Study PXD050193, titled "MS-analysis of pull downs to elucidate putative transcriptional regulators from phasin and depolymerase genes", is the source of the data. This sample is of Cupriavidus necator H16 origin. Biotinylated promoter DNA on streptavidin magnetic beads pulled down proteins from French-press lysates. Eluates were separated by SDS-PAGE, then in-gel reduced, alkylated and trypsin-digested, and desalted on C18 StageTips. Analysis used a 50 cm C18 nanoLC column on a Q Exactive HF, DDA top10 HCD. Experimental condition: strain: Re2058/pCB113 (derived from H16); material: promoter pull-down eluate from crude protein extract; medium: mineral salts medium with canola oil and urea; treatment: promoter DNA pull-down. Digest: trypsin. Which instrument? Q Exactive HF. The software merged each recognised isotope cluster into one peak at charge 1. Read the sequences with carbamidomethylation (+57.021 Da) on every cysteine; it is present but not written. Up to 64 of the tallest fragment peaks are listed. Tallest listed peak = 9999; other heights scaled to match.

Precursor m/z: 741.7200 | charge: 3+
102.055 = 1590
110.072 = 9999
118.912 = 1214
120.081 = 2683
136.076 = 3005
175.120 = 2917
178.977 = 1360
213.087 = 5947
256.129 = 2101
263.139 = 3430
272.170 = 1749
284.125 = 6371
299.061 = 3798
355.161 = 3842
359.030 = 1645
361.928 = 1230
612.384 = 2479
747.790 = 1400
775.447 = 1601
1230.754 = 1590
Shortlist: {"(+26)-EGAALAFAHGFNVHYGAVIPR": 0.40}
Neutral mass: 2222.138 Da
Ion assignments: 175.120 [y1 +R], 272.170 [y2 +P], 612.384 [y6], 775.447 [y7 +Y], 213.087 [b2 +(+26)-EG], 284.125 [b3 +A], 355.161 [b4 +A], 256.129 [a3], 102.055 [immonium E], 110.072 [immonium H], 120.081 [immonium F], 136.076 [immonium Y]